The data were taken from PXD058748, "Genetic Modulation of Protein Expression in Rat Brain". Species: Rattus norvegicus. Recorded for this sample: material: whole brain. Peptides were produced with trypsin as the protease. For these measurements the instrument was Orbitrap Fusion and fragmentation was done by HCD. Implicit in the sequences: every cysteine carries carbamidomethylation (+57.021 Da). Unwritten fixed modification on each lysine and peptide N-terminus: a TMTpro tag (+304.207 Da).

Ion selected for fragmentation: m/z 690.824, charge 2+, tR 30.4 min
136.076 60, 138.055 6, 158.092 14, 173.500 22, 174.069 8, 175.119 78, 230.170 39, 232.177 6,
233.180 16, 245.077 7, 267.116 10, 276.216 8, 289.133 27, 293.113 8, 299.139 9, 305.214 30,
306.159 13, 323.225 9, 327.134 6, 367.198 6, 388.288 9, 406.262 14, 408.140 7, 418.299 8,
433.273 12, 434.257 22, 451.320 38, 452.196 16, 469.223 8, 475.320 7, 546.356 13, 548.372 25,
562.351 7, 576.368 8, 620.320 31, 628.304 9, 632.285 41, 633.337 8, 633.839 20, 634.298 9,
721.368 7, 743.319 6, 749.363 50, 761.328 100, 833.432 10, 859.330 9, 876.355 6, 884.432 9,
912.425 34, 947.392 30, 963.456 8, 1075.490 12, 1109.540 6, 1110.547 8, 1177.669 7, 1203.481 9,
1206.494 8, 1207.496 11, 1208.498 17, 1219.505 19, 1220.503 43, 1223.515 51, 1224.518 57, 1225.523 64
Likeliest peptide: EADEYYMR
Est. probability: 99%
Calculated mass: 1379.6352 Da; Intensity explained: 51%; Bond coverage: 7 of 7; Residues whose order the peaks leave open: none
Ion assignments:
136.076,Y immonium
158.092,y1-NH3
175.119,y1
245.077,internal-DE
289.133,y2-NH3
293.113,internal-EY
299.139,internal-YY-CO
305.214,tag ion
306.159,y2
327.134,internal-YY
406.262,a1
408.140,internal-DEY
434.257,b1
452.196,y3-NH3
469.223,y3
620.320,b3
632.285,y4
721.368,a4
743.319,y5-H2O
749.363,b4
761.328,y5
859.330,y6-NH3
876.355,y6
884.432,a5
912.425,b5
947.392,y7
1075.490,b6